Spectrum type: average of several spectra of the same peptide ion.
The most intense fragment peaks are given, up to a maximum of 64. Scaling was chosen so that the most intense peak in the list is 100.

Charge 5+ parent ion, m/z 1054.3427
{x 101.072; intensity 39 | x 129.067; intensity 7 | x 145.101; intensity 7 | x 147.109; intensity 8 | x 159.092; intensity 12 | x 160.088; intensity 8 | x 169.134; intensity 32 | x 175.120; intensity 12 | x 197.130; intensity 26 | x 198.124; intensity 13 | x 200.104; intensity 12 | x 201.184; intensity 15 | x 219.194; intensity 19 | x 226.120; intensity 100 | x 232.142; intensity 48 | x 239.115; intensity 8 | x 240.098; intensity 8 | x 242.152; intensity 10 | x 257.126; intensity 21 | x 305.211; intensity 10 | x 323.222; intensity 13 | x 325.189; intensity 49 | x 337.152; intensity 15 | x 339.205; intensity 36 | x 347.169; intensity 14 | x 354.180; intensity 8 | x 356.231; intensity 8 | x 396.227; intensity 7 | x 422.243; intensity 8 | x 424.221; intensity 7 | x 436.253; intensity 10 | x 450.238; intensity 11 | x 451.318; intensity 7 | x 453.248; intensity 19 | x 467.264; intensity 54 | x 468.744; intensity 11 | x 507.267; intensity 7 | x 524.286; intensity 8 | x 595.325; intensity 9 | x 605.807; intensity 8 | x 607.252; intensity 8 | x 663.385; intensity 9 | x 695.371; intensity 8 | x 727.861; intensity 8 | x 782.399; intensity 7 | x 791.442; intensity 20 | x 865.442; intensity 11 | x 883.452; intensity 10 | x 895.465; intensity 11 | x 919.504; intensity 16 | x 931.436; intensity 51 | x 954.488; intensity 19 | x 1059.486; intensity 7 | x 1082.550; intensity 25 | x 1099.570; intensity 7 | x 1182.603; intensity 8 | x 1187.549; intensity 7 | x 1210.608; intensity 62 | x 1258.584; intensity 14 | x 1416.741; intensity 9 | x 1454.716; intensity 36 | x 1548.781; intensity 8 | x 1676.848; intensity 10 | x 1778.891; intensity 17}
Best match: (itraq8)-MGTTSTAQQPQIQPVQQPQIQATQQPQIQPVQPVAQQPVQMEN(deam)GR (confidence 90%)
PTMs: an iTRAQ 8-plex tag on the N-terminus and deamidation on N43; Molecular formula: C217[13C]7H368N67[15N]O74S2; Matched intensity: 58%; Bonds covered: 19 of 44; Protein match: Murein hydrolase activator NlpD (nlpD, P0ADA3); Species: Escherichia coli
Fragment annotation: 175.120: y1 +R; 232.142: y2 +G; 347.169: y3 +N(deam); 607.252: y5 +ME; 931.436: y8 +PVQ; 1059.486: y9 +Q; 1187.549: y10 +Q; 1258.584: y11 +A; 1454.716: y13 +PV; 727.861: y13^2; 1778.891: y16 +PVQ; 436.253: b1 +(itraq8)-M; 695.371: b4 +GTT; 782.399: b5 +S; 883.452: b6 +T; 954.488: b7 +A; 1082.550: b8 +Q; 1210.608: b9 +Q; 1548.781: b12 +PQI; 1676.848: b13 +Q; 865.442: b6-H2O; 1182.603: a9; 325.189: internal QPV; 339.205: internal PQI; 354.180: internal QQP; 396.227: internal QPVA; 422.243: internal PVQP; 453.248: internal QPVQ; 467.264: internal QPQI; 524.286: internal PVAQQ; 663.385: internal PQIQPV; 101.072: imm Q; 305.211: whole tag

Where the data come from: The sample was sourced from Escherichia coli. Fragmentation mode: HCD.